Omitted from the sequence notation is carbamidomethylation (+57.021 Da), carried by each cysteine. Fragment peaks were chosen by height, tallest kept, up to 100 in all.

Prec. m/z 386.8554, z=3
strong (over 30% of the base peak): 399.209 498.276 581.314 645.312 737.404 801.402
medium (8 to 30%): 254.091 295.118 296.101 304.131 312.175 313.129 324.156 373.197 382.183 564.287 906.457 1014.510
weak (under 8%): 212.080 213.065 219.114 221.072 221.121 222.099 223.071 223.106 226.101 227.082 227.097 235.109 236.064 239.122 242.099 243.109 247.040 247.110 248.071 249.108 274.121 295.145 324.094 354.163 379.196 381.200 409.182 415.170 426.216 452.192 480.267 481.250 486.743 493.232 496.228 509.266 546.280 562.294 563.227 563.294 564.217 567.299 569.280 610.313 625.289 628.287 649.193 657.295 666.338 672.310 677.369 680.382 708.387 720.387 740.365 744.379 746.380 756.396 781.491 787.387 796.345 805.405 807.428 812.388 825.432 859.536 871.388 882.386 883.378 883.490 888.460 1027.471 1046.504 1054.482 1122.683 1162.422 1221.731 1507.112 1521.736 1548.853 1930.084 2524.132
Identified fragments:
m/z 312.18: y2
m/z 399.21: y3
m/z 498.28: y4
m/z 645.31: y5
m/z 744.38: y6
m/z 801.40: y7
m/z 415.17: b4
m/z 381.20: y3-H2O
m/z 382.18: y3-NH3
m/z 480.27: y4-H2O
m/z 481.25: y4-NH3
m/z 581.31: y5-CH4SO
m/z 628.29: y5-NH3
m/z 680.38: y6-CH4SO
m/z 737.40: y7-CH4SO
m/z 1027.47: y9-NH3
m/z 496.23: b5-H2O
m/z 219.11: internal-VM[Oxidation]-CO
m/z 247.11: internal-VM[Oxidation]
m/z 304.13: internal-GVM[Oxidation]
Best candidate: NGWGVM[Oxidation]VSHR
P(correct): 0.99
Molecular formula: C49H75N17O14S
Calculated monoisotopic mass: 1157.5400 Da
Error: +3.8 ppm
Cleavages seen: 6 of 9
Precursor neutral mass: 1157.544 Da
Cleavage: one end was not made by the enzyme

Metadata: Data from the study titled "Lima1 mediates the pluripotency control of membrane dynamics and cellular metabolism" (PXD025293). Species sampled: Mus musculus. The proteins underwent trypsin digestion. Instrument = timsTOF Pro. Fragment peaks have been charge-reduced to 1+ wherever their charge could be determined.